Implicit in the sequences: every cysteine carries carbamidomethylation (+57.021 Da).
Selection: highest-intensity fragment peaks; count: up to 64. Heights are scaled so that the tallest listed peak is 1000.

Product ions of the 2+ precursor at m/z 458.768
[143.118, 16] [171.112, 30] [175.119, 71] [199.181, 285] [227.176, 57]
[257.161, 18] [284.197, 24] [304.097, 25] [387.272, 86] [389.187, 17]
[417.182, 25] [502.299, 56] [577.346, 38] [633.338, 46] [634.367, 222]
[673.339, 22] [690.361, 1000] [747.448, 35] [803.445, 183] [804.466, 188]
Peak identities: {"143.12": "int LG-CO", "171.11": "int LG", "175.12": "y1", "199.18": "a2", "227.18": "b2", "257.16": "y2-NH3", "284.20": "b3", "304.10": "int GMD", "387.27": "y3", "417.18": "int LGMD", "502.30": "y4", "633.34": "y5", "673.34": "y6-NH3", "690.36": "y6", "803.45": "y7"}
ID: LLGMDLVR
Certainty: near certain, 99%
Competing matches: none close
Molecular formula: C40H73N11O11S
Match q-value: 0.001
Measured neutral mass: 915.521 Da
Residues whose order the peaks leave open: L6-V7

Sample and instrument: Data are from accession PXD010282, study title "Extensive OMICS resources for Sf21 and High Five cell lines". Species in the dataset: Spodoptera frugiperda and Trichoplusia ni. Experimental condition: strain: High Five; material: cells; extract: tryptic peptides, high pH reversed-phase prefractionated; method: MaxQuant Andromeda peak list, HCD FTMS. The proteins were cleaved with trypsin. The peak lists were processed by MaxQuant, which moves fragments of known charge to their 1+ m/z.